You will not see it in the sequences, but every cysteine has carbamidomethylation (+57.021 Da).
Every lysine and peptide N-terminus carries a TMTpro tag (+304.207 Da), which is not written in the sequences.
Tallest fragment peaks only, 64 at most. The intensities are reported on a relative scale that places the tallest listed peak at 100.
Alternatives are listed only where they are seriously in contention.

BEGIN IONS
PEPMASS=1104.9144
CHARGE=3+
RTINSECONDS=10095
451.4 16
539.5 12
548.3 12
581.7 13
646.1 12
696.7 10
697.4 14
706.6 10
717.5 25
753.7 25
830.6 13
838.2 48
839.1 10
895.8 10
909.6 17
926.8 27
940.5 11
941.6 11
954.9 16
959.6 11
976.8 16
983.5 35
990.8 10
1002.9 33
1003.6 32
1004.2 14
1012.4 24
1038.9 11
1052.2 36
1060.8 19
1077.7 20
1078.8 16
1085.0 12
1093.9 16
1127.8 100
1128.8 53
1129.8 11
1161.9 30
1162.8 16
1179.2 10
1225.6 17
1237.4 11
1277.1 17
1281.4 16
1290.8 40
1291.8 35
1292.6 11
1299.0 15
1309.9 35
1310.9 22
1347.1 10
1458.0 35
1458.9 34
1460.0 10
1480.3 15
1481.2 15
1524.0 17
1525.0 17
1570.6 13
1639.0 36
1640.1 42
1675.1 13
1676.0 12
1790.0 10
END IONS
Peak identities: y6 at 717.5, y7 +I at 830.6, y10 +PSL at 1127.8, y11 +Y at 1290.8, y11(2+) at 646.1, y15 at 1675.1, y15(2+) at 838.2, y16 +D at 1790.0, y16(2+) at 895.8, y18(2+) +TL at 1002.9, y19(2+) +V at 1052.2, b5 at 909.6, b9 at 1309.9, b11 +TL at 1524.0, b12 +D at 1639.0, b15(2+) +PDT at 976.8, b16(2+) +A at 1012.4, b17(2+) +Y at 1093.9, b21(2+) at 1299.0, b7-H2O at 1077.7, b7-H2O iso1 at 1078.8, y10 iso1 at 1128.8, y11 iso1 at 1291.8, b9 iso1 at 1310.9, b11 iso1 at 1525.0, b12 iso1 at 1640.1, y15 iso1 at 1676.0
Interpretation: EAQLYSVDVTLDPDTAYPSLILSDNLR, 90%
PTMs: only the fixed ones
Theoretical neutral mass: 3311.7098 Da
Intensity explained: 55%
Measured neutral mass: 3311.721 Da

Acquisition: The origin of the sample is Homo sapiens. Sample conditions: strain: Ramos; material: cells. Digestion was done with trypsin. Fragmentation | CID. MS2 resolution: low (0.5 m/z tolerance).